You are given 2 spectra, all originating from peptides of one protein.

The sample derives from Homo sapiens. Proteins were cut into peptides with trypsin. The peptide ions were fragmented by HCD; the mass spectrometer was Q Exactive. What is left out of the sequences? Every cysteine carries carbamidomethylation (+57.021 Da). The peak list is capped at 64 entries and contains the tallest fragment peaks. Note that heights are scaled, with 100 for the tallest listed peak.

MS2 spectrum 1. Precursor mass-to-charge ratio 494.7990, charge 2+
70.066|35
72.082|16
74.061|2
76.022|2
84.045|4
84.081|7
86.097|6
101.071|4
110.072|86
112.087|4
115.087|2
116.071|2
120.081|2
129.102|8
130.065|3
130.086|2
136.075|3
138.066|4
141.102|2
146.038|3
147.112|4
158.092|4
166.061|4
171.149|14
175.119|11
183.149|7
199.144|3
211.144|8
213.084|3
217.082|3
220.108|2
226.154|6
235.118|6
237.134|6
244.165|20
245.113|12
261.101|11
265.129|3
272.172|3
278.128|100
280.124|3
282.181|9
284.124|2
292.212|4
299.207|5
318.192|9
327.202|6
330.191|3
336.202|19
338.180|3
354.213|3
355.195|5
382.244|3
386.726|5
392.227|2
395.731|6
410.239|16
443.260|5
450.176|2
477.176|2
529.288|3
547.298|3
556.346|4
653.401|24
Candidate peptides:
1. VVHPLAQPK, 0.99
Fragment ions: Imm-P = 70.066; Imm-V = 72.082; Imm-Q-NH3 = 84.045; Imm-K-NH3 = 84.081; Imm-L/I = 86.097; Imm-Q = 101.071; Imm-H = 110.072; y1-H2O = 129.102; y1-NH3 = 130.086; y1 = 147.112; a2 = 171.149; internal PL-CO = 183.149; b2 = 199.144; internal PL = 211.144; y2-H2O = 226.154; internal HP = 235.118; internal VH = 237.134; y2 = 244.165; internal PLA = 282.181; b3-H2O = 318.192; y6 2+ = 327.202; b3 = 336.202; y3-H2O = 354.213; y3-NH3 = 355.195; y7 2+ = 395.731; internal PLAQ = 410.239; y4 = 443.260; y5 = 556.346; y6 = 653.401

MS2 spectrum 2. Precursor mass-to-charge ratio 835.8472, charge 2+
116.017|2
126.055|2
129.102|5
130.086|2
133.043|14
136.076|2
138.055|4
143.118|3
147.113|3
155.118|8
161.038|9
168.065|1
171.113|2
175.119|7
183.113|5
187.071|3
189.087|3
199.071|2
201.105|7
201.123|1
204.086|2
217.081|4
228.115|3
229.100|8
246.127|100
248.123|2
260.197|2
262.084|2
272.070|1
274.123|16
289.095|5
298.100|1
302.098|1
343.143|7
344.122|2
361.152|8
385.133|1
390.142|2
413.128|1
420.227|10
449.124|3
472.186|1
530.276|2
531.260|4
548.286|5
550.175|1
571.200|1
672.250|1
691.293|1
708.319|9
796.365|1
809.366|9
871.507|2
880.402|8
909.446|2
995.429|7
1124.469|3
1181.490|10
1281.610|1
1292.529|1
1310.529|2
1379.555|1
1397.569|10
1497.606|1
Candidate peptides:
1. CISEGEDATCQCLK, 0.99
Fragment ions: y1-H2O = 129.102; y1-NH3 = 130.086; a1 = 133.043; y1 = 147.113; internal IS-H2O = 183.113; internal EG = 187.071; internal SE-CO = 189.087; internal SE-H2O = 199.071; internal IS = 201.123; internal SE = 217.081; a2 = 246.127; y2 = 260.197; internal TC = 262.084; b2 = 274.123; internal CQ = 289.095; internal GED = 302.098; b3-H2O = 343.143; b3 = 361.152; internal TCQ = 390.142; y3 = 420.227; internal CQC = 449.124; b4-H2O = 472.186; y4-H2O = 530.276; y4-NH3 = 531.260; y4 = 548.286; internal TCQC = 550.175; y5-NH3 = 691.293; y5 = 708.319; y6 = 809.366; y7 = 880.402; y8 = 995.429; y9 = 1124.469; y10 = 1181.490; y11-H2O = 1292.529; y11 = 1310.529; y12-H2O = 1379.555; y12 = 1397.569

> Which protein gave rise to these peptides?
Pro-epidermal growth factor (EGF, P01133).

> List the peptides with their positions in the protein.
VVHPLAQPK (297-305), CISEGEDATCQCLK (846-859).

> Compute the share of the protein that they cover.
2% of the protein: 23 of 1207 residues.